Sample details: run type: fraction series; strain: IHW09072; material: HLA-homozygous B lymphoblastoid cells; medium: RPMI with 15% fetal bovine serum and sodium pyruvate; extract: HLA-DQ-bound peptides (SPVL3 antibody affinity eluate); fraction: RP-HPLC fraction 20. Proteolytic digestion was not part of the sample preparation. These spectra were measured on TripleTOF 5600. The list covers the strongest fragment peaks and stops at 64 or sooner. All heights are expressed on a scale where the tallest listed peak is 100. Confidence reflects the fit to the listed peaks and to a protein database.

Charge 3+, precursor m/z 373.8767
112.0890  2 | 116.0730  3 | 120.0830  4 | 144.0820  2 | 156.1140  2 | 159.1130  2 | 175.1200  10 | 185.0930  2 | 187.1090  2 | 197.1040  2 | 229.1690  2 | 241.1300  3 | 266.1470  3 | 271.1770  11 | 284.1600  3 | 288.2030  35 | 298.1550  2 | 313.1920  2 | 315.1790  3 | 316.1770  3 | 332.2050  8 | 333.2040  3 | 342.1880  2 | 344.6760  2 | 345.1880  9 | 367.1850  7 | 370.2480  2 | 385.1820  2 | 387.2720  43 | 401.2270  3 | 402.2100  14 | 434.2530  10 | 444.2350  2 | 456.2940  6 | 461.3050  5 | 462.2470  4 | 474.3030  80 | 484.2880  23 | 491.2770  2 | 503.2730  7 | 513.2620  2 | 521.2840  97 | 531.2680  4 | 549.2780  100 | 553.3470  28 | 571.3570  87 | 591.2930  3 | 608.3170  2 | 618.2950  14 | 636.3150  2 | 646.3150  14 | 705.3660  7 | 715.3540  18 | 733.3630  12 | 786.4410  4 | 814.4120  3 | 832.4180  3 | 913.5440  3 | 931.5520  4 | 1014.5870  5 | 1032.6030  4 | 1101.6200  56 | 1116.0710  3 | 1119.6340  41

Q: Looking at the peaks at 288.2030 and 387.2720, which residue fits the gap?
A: A difference of 99.0690 is observed; it matches valine (V), residue mass 99.0684.

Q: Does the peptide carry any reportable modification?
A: No modification to report.

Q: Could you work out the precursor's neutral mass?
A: Neutral mass: 1118.608 Da; formula: (m/z − 1.00728) × 3.

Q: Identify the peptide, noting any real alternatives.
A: STRGFPSVLR
Probability: 0.99

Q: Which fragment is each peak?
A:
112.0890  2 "immonium R-17" | 116.0730  3 "none" | 120.0830  4 "immonium F" | 144.0820  2 "none" | 156.1140  2 "none" | 159.1130  2 "int. SV-28" | 175.1200  10 "y1" | 185.0930  2 "int. PS" | 187.1090  2 "int. SV" | 197.1040  2 "none" | 229.1690  2 "none" | 241.1300  3 "none" | 266.1470  3 "int. PSV-18" | 271.1770  11 "y2-17" | 284.1600  3 "int. PSV" | 288.2030  35 "y2" | 298.1550  2 "none" | 313.1920  2 "none" | 315.1790  3 "int. TRG" | 316.1770  3 "none" | 332.2050  8 "none" | 333.2040  3 "none" | 342.1880  2 "none" | 344.6760  2 "none" | 345.1880  9 "b3" | 367.1850  7 "b7^2+" | 370.2480  2 "y3-17" | 385.1820  2 "b4-17" | 387.2720  43 "y3" | 401.2270  3 "none" | 402.2100  14 "b4" | 434.2530  10 "none" | 444.2350  2 "none" | 456.2940  6 "y4-18" | 461.3050  5 "none" | 462.2470  4 "int. TRGF" | 474.3030  80 "y4" | 484.2880  23 "none" | 491.2770  2 "none" | 503.2730  7 "none" | 513.2620  2 "none" | 521.2840  97 "a5" | 531.2680  4 "b5-18" | 549.2780  100 "b5" | 553.3470  28 "y5-18" | 571.3570  87 "y5" | 591.2930  3 "none" | 608.3170  2 "none" | 618.2950  14 "none" | 636.3150  2 "none" | 646.3150  14 "none" | 705.3660  7 "a7" | 715.3540  18 "b7-18" | 733.3630  12 "b7" | 786.4410  4 "none" | 814.4120  3 "none" | 832.4180  3 "none" | 913.5440  3 "y8-18" | 931.5520  4 "y8" | 1014.5870  5 "y9-18" | 1032.6030  4 "y9" | 1101.6200  56 "none" | 1116.0710  3 "none" | 1119.6340  41 "prec"

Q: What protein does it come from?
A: Immunoglobulin heavy constant mu (IGHM, P01871), residues 52 to 61 (shared; other genes: 1).